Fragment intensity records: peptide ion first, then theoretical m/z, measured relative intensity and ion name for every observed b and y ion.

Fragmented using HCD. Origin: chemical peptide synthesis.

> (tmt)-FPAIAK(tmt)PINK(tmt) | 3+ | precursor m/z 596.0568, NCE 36
350.731, 2 = y4^2
376.276, 7 = y1
377.239, 59 = b1
474.291, 2 = b2
490.319, 13 = y2
529.360, 10 = y5^2
543.857, 34 = b6^2
545.328, 8 = b3
564.879, 13 = y6^2
592.384, 1 = b7^2
603.403, 4 = y3
621.421, 8 = y7^2
648.926, 5 = b8^2
656.939, 6 = y8^2
658.413, 8 = b4
700.456, 62 = y4
705.466, 100 = y9^2
729.450, 6 = b5
1057.713, 3 = y5
1086.708, 2 = b6
1128.750, 4 = y6

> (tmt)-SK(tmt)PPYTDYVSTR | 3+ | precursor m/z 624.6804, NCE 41
175.119, 41 = y1
276.167, 5 = y2
317.202, 16 = b1
337.734, 27 = b2^2
386.260, 9 = b3^2
462.267, 6 = y4
516.318, 15 = b5^2
551.264, 2 = y9^2
566.842, 5 = b6^2
599.791, 7 = y10^2
624.355, 100 = b7^2
625.330, 71 = y5
674.460, 7 = b2
705.887, 18 = b8^2
740.357, 8 = y6
755.421, 3 = b9^2
778.420, 3 = y11^2
798.937, 2 = b10^2
841.405, 13 = y7
1004.468, 8 = y8
1101.521, 18 = y9
1198.574, 37 = y10
1247.704, 2 = b7

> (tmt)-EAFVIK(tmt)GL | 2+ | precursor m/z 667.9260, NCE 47
359.213, 82 = b1
430.250, 88 = b2
546.381, 28 = y3
573.868, 1 = b6^2
577.318, 100 = b3
659.465, 12 = y4
676.387, 43 = b4
758.534, 5 = y5
789.471, 9 = b5
905.602, 2 = y6
976.639, 2 = y7

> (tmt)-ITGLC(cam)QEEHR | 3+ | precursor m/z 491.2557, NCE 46
156.593, 3 = y2^2
175.119, 49 = y1
312.178, 33 = y2
343.254, 33 = b1
441.220, 10 = y3
444.302, 39 = b2
501.323, 100 = b3
570.263, 10 = y4
614.407, 18 = b4
698.322, 6 = y5
774.438, 2 = b5
858.352, 4 = y6

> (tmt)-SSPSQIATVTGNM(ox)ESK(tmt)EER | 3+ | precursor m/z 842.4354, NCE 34
175.119, 54 = y1
304.162, 75 = y2
317.202, 32 = b1
395.735, 6 = y4^2
404.234, 55 = b2
433.204, 6 = y3
439.251, 38 = y5^2
503.772, 5 = y6^2
577.290, 5 = y7^2
588.319, 11 = b4
634.311, 8 = y8^2
662.822, 15 = y9^2
713.346, 23 = y10^2
716.378, 100 = b5
813.404, 13 = y12^2
829.462, 37 = b6
848.922, 17 = y13^2
877.494, 14 = y5
900.499, 22 = b7
1001.547, 29 = b8
1006.537, 8 = y6
1061.536, 24 = y17^2
1100.615, 10 = b9
1111.572, 10 = b17^2
1153.572, 57 = y7
1176.094, 14 = b18^2
1324.636, 6 = y9
1425.684, 11 = y10

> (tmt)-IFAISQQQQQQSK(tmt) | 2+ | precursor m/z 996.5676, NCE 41
343.254, 80 = b1
376.276, 26 = y1
463.308, 32 = y2
490.323, 89 = b2
561.360, 100 = b3
591.366, 21 = y3
674.444, 36 = b4
719.425, 14 = y4
761.476, 17 = b5
847.484, 9 = y5
889.534, 9 = b6
975.542, 6 = y6
1017.593, 8 = b7
1103.601, 4 = y7
1145.652, 4 = b8
1231.659, 1 = y8
1273.710, 2 = b9
1318.691, 4 = y9
1401.769, 1 = b10
1431.775, 1 = y10
1502.812, 1 = y11

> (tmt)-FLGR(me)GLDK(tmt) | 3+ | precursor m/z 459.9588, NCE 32
331.208, 3 = y4^2
359.234, 24 = b4^2
376.276, 62 = y1
377.239, 11 = b1
444.287, 8 = b6^2
444.777, 11 = y6^2
490.323, 16 = b2
491.303, 61 = y2
501.319, 23 = y7^2
501.800, 100 = b7^2
547.344, 20 = b3
604.387, 14 = y3
661.408, 52 = y4

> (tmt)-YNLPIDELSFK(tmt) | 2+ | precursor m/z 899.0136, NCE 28
376.276, 26 = y1
393.234, 23 = b1
507.276, 27 = b2
523.344, 11 = y2
610.376, 18 = y3
620.361, 100 = b3
723.460, 16 = y4
830.497, 11 = b5
852.503, 59 = y5
945.524, 59 = b6
967.530, 11 = y6
1074.567, 7 = b7
1177.667, 56 = y8
1290.751, 5 = y9
1404.794, 7 = y10

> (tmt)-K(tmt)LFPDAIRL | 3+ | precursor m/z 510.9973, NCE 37
132.102, 2 = y1
288.203, 4 = y2
294.218, 21 = b1^2
342.706, 3 = y6^2
350.760, 32 = b2^2
401.287, 1 = y3
424.294, 48 = b3^2
472.324, 46 = y4
530.334, 100 = b5^2
565.852, 44 = b6^2
622.394, 11 = b7^2
684.404, 33 = y6
700.512, 2 = b2
831.472, 10 = y7
847.581, 3 = b3
944.556, 6 = y8
1130.697, 1 = b6

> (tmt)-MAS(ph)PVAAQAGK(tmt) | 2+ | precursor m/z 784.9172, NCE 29
361.211, 27 = b1
376.276, 38 = y1
432.248, 17 = b2
433.297, 22 = y2
504.334, 18 = y3
599.246, 5 = b3
632.393, 17 = y4
703.430, 24 = y5
774.467, 29 = y6
795.367, 12 = b5
866.404, 5 = b6
937.442, 3 = b7
970.588, 100 = y8
1193.559, 4 = b10
1208.624, 3 = y10

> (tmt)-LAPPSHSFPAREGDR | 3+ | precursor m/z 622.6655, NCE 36
175.119, 100 = y1
316.659, 2 = y5^2
343.254, 40 = b1
347.167, 13 = y3
400.704, 8 = y7^2
414.291, 72 = b2
416.748, 16 = b6^2
460.264, 27 = b7^2
474.238, 6 = y8^2
476.210, 6 = y4
511.344, 4 = b3
517.754, 4 = y9^2
533.798, 4 = b8^2
582.324, 2 = b9^2
586.284, 6 = y10^2
629.800, 3 = y11^2
678.326, 11 = y12^2
695.429, 39 = b5
695.893, 4 = b11^2
726.853, 55 = y13^2
760.415, 6 = b12^2
762.371, 37 = y14^2
788.925, 2 = b13^2
800.401, 6 = y7
832.488, 3 = b6
846.439, 64 = b14^2
919.520, 2 = b7
947.469, 2 = y8
1034.501, 5 = y9
1066.588, 3 = b8
1355.645, 2 = y12

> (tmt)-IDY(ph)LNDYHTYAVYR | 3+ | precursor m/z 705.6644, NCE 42
175.119, 70 = y1
338.182, 16 = y2
343.254, 39 = b1
437.251, 10 = y3
455.233, 6 = y7^2
458.281, 100 = b2
508.288, 25 = y4
671.351, 40 = y5
701.311, 60 = b3
772.399, 69 = y6
814.395, 17 = b4
909.458, 19 = y7
928.438, 12 = b5
1043.465, 40 = b6
1072.521, 5 = y8
1206.528, 7 = b7